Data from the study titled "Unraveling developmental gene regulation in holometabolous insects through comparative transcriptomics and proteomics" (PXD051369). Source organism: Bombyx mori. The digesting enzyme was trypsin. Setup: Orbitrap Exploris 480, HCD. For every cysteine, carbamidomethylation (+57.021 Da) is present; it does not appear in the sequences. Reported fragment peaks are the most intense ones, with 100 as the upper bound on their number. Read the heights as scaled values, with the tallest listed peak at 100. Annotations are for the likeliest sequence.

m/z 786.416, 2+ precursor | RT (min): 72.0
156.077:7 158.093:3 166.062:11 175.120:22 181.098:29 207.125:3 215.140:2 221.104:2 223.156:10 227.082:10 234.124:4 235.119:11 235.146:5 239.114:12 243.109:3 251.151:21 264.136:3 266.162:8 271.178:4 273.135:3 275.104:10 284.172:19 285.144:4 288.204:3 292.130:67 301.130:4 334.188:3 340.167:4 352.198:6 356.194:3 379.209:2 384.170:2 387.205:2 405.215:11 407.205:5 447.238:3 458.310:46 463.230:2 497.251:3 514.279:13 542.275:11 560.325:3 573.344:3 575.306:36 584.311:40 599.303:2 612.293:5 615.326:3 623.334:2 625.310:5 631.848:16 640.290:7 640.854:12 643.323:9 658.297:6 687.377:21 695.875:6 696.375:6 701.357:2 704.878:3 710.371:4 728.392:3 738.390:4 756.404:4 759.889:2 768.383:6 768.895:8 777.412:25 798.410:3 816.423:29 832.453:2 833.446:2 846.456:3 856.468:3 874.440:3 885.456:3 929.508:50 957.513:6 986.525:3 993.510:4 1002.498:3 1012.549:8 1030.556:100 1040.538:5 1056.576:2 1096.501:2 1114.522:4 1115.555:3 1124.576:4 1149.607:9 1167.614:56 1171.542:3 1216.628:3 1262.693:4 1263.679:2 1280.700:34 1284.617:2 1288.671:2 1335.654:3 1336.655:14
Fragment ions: 158.093 y1-17; 175.120 y1; 215.140 int TL; 221.104 int HT-18; 223.156 int LH-28; 239.114 int HT; 251.151 int LH; 264.136 a2; 271.178 y2-17; 275.104 b2-17; 288.204 y2; 292.130 b2; 334.188 int LHT-18; 352.198 int LHT; 379.209 int QLH; 387.205 b3-18; 405.215 b3; 458.310 y4; 514.279 a4; 542.275 b4; 575.306 y10-18^2; 584.311 y10^2; 615.326 a5; 625.310 b5-18; 631.848 y11-18^2; 640.854 y11^2; 643.323 b5; 687.377 y6; 695.875 y12-18^2; 696.375 y12-17^2; 704.878 y12^2; 738.390 b6-18; 756.404 b6; 777.412 precursor-18^2; 798.410 y7-18; 816.423 y7; 885.456 b7; 929.508 y8; 1012.549 y9-18; 1030.556 y9; 1096.501 b9-18; 1114.522 b9; 1149.607 y10-18; 1167.614 y10; 1171.542 b10; 1262.693 y11-18; 1263.679 y11-17; 1280.700 y11; 1284.617 b11
Leading candidate: YQLHTLENDGLLR
Reliability: 99%
Modifications: none
Elemental formula: C69H110N20O22
Bonds covered: 11 of 12
From protein: Lambda-crystallin-like protein (101740023, A0A8R1WNR1)
Species: Bombyx mori
Residues the ladder does not order: N8-D9